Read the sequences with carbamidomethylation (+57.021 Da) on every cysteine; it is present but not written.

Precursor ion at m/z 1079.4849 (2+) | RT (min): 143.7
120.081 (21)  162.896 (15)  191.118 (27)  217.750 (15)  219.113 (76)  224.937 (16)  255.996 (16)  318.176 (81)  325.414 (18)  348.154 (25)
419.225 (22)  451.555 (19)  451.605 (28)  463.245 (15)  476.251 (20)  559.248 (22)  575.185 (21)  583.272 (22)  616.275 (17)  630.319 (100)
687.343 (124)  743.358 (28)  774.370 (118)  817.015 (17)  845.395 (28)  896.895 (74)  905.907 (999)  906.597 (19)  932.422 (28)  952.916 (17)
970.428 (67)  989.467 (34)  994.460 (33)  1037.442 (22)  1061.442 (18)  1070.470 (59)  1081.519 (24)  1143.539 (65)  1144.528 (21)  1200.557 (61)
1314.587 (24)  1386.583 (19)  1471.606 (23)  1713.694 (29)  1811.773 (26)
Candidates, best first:
  FAEPGGGGGGGGGGPGGSASGPGGTGGGK, 0.99
Molecular formula: C87H132N30O35; Explained intensity: 80%; Backbone bonds with an ion: 14 of 28; From protein: Glycogen synthase kinase-3 alpha (GSK3A, P49840); Location: 22-50; Protein's organism: Homo sapiens; Precursor neutral mass: 2156.955 Da
Marked peaks:
immonium F: 120.081
a_2: 191.118
b_2: 219.113
y_4: 318.176
b_3: 348.154
y_5: 419.225
y_6: 476.251
b_6: 559.248
b_7: 616.275
y_8: 630.319
y_9: 687.343
y_10: 774.370
y_26-H2O++: 896.895
y_26++: 905.907
y_27++: 970.428
y_13: 989.467
precursor-H2O++: 1070.470
y_15: 1143.539
y_16: 1200.557
y_18: 1314.587
b_20: 1471.606

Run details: The sample derives from Homo sapiens. Experimental condition: extract: multidrug inhibitor bead kinase enrichment; method: 2 m monolithic silica-C18 column, Q Exactive. Precursors were fragmented using HCD.